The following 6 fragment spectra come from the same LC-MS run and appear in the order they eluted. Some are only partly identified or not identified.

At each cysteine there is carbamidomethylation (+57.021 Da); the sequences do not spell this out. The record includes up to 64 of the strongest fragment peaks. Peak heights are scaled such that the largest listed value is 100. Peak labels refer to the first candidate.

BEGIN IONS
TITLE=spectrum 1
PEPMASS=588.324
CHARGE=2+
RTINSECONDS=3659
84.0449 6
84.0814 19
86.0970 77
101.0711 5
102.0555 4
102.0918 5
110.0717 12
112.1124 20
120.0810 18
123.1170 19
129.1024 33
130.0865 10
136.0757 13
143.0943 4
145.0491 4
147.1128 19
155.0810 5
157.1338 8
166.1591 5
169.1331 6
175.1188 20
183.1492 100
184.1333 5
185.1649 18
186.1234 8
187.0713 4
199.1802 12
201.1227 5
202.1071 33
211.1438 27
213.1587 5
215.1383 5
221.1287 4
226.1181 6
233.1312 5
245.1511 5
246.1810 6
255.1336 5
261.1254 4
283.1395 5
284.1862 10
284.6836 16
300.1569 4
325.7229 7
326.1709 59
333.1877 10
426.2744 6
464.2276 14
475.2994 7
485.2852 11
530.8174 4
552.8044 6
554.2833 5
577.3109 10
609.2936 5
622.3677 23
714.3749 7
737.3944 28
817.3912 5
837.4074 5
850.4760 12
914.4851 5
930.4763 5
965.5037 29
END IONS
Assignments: 147.1128 [y1 +K]; 475.2994 [y4 +ATR]; 622.3677 [y5 +F]; 737.3944 [y6 +D]; 850.4760 [y7 +I]; 965.5037 [y8 +D]; 211.1438 [b2 +(+26)-AL]; 326.1709 [b3 +D]; 554.2833 [b5 +ID]; 129.1024 [y1-H2O]; 130.0865 [y1-NH3]; 183.1492 [a2]; 84.0814 [immonium K-NH3]; 86.0970 [immonium L/I]; 120.0810 [immonium F]
Ranking: {"(+26)-ALDIDFATRK": "75%"}

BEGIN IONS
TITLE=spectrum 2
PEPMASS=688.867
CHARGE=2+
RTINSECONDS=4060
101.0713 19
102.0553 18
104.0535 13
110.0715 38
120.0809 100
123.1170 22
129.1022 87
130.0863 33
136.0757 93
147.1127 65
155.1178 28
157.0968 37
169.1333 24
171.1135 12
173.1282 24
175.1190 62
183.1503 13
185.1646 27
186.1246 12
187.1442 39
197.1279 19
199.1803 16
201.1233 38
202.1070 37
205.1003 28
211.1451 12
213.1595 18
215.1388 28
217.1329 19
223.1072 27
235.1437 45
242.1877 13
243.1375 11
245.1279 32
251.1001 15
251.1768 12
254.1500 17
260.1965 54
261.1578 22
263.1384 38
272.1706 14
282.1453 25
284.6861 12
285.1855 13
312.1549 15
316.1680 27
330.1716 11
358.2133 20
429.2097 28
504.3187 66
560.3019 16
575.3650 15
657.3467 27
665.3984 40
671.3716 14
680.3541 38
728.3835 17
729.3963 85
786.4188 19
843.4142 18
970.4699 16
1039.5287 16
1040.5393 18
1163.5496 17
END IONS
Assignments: no ion series assigned
Ranking: unknown

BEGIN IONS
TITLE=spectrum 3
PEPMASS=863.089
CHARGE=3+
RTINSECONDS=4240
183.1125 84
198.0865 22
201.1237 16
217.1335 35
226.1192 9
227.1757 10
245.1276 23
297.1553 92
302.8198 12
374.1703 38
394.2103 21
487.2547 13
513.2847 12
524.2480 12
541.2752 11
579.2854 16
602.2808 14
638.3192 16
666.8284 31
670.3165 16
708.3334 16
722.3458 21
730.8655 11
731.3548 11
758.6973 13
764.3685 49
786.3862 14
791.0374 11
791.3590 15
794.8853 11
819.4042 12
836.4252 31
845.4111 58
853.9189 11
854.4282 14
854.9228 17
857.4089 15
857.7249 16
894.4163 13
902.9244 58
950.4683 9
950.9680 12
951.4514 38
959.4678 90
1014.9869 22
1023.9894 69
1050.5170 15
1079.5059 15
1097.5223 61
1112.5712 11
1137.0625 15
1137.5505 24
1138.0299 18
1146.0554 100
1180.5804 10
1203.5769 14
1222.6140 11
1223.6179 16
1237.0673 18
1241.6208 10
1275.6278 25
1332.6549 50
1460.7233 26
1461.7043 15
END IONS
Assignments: 226.1192 [y3(2+) +FER]; 579.2854 [y4 +Q]; 708.3334 [y5 +E]; 836.4252 [y6 +K]; 951.4514 [y7 +D]; 1050.5170 [y8 +V]; 1275.6278 [y10 +PQ]; 638.3192 [y10(2+)]; 1332.6549 [y11 +G]; 666.8284 [y11(2+)]; 1460.7233 [y12 +Q]; 730.8655 [y12(2+)]; 794.8853 [y13(2+) +Q]; 845.4111 [y14(2+) +T]; 902.9244 [y15(2+) +D]; 959.4678 [y16(2+) +L]; 1023.9894 [y17(2+) +E]; 1097.5223 [y18(2+) +F]; 1146.0554 [y19(2+) +P]; 764.3685 [y19(3+)]; 183.1125 [b2 +(+26)-VG]; 297.1553 [b3 +N]; 394.2103 [b4 +P]; 541.2752 [b5 +F]; 670.3165 [b6 +E]; 819.4042 [y6-NH3]; 722.3458 [y12-NH3(2+)]; 894.4163 [y15-NH3(2+)]; 950.4683 [y16-H2O(2+)]; 1014.9869 [y17-H2O(2+)]; 1137.5505 [y19-NH3(2+)]; 524.2480 [b5-NH3]; 513.2847 [a5]; 857.4089 [precursor-NH3(3+)]; 217.1335 [int PF-CO]; 245.1276 [int PF]; 374.1703 [int PFE]; 487.2547 [int PFEL]; 602.2808 [int PFELD]; 950.9680 [y16-H2O(2+) M+1]
Ranking: {"(+26)-VGNPFELDTQQGPQVDKEQFER": "85%"}
Matched intensity: 79%; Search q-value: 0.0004

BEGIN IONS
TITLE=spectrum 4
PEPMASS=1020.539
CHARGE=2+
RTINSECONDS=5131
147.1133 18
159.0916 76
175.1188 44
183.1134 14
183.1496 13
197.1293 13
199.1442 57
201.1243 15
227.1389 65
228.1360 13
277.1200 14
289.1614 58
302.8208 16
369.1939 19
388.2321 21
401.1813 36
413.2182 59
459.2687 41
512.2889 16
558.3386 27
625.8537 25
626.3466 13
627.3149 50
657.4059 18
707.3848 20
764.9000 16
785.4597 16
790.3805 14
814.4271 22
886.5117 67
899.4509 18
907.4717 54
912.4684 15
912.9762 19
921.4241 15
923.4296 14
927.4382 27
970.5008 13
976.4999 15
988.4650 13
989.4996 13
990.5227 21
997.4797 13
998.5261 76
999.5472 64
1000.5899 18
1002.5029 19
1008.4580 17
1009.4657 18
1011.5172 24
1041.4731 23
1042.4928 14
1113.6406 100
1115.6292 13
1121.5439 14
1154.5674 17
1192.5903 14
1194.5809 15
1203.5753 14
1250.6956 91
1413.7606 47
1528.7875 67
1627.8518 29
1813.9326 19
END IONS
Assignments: 175.1188 [y1 +R]; 289.1614 [y3 +GG]; 388.2321 [y4 +V]; 459.2687 [y5 +A]; 558.3386 [y6 +V]; 657.4059 [y7 +V]; 785.4597 [y8 +Q]; 886.5117 [y9 +T]; 1113.6406 [y11 +NI]; 1250.6956 [y12 +H]; 625.8537 [y12(2+)]; 1413.7606 [y13 +Y]; 707.3848 [y13(2+)]; 1528.7875 [y14 +D]; 764.9000 [y14(2+)]; 1627.8518 [y15 +V]; 814.4271 [y15(2+)]; 1813.9326 [y16 +W]; 907.4717 [y16(2+)]; 227.1389 [b2 +(+26)-TV]; 413.2182 [b3 +W]; 512.2889 [b4 +V]; 627.3149 [b5 +D]; 790.3805 [b6 +Y]; 927.4382 [b7 +H]; 1041.4731 [b8 +N]; 1154.5674 [b9 +I]; 199.1442 [a2]; 228.1360 [int NI]; 401.1813 [int WVD]; 159.0916 [immonium W]
Ranking: {"(+26)-TVWVDYHNITQVVAVGGR": "85%"}
Matched intensity: 66%; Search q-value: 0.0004

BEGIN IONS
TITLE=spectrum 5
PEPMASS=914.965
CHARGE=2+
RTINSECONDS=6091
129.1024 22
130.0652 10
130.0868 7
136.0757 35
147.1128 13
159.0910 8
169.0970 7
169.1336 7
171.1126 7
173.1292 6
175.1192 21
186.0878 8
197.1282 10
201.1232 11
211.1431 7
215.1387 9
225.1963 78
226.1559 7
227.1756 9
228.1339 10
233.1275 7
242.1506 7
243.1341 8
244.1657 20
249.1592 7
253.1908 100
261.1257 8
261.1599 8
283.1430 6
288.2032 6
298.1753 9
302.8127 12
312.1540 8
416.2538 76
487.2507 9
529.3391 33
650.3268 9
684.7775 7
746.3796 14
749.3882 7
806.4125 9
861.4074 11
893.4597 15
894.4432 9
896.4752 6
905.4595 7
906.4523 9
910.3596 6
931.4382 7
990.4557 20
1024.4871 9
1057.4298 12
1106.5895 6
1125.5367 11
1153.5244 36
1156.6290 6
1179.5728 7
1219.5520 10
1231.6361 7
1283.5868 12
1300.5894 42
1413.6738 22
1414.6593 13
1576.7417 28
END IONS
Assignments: 147.1128 [y1 +K]; 244.1657 [y2 +P]; 487.2507 [y4 +EN]; 746.3796 [y6 +MK]; 861.4074 [y7 +D]; 990.4557 [y8 +E]; 1153.5244 [y9 +Y]; 1300.5894 [y10 +F]; 1413.6738 [y11 +L]; 1576.7417 [y12 +Y]; 253.1908 [b2 +(+26)-IL]; 416.2538 [b3 +Y]; 529.3391 [b4 +L]; 129.1024 [y1-H2O]; 130.0868 [y1-NH3]; 226.1559 [y2-H2O]; 225.1963 [a2]; 906.4523 [precursor-NH3(2+)]; 261.1599 [int LF]; 136.0757 [immonium Y]
Ranking: {"(+26)-ILYLFYEDMKENPK": "85%"}
Matched intensity: 60%; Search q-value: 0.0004

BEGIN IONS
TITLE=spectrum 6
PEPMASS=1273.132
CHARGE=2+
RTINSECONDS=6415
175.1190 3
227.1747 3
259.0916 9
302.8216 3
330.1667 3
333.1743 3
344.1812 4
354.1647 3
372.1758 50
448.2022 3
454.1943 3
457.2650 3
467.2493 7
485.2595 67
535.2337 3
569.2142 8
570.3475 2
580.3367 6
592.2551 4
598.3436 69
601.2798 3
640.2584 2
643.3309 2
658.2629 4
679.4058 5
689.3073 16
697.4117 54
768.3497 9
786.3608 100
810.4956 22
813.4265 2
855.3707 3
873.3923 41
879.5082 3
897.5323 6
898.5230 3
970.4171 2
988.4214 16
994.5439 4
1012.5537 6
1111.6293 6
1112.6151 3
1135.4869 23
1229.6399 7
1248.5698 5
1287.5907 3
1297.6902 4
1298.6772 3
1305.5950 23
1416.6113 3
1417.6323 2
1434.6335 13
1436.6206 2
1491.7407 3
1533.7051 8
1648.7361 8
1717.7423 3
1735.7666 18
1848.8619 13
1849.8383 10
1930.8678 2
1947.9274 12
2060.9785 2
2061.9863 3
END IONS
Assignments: 333.1743 [y3 +DAK]; 448.2022 [y4 +D]; 535.2337 [y5 +S]; 592.2551 [y6 +G]; 689.3073 [y7 +P]; 786.3608 [y8 +P]; 873.3923 [y9 +S]; 988.4214 [y10 +D]; 1135.4869 [y11 +F]; 1248.5698 [y12 +L]; 1305.5950 [y13 +G]; 1434.6335 [y14 +E]; 1533.7051 [y15 +V]; 1648.7361 [y16 +D]; 1735.7666 [y17 +S]; 1848.8619 [y18 +L]; 1947.9274 [y19 +V]; 2060.9785 [y20 +I]; 259.0916 [b2 +(ac)-TD]; 372.1758 [b3 +L]; 485.2595 [b4 +L]; 598.3436 [b5 +I]; 697.4117 [b6 +V]; 810.4956 [b7 +L]; 897.5323 [b8 +S]; 1012.5537 [b9 +D]; 1111.6293 [b10 +V]; 1297.6902 [b12 +EG]; 768.3497 [y8-H2O]; 970.4171 [y10-H2O]; 1287.5907 [y13-H2O]; 1416.6113 [y14-H2O]; 1717.7423 [y17-H2O]; 354.1647 [b3-H2O]; 467.2493 [b4-H2O]; 580.3367 [b5-H2O]; 679.4058 [b6-H2O]; 879.5082 [b8-H2O]; 994.5439 [b9-H2O]; 344.1812 [a3]; 457.2650 [a4]; 570.3475 [a5]; 227.1747 [int LL]; 454.1943 [int PPGSD]; 2061.9863 [y20 M+1]
Ranking: {"(ac)-TDLLIVLSDVEGLFDSPPGSDDAK": "90%"}
Formula: C112H177N25O42; Matched intensity: 91%; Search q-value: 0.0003

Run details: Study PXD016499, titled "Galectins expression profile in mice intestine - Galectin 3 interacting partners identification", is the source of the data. The analysed material came from Mus musculus. Sample conditions: strain: C57BL/6; material: jejunum enterocytes. The proteins had been digested by trypsin. The fragments were produced by HCD.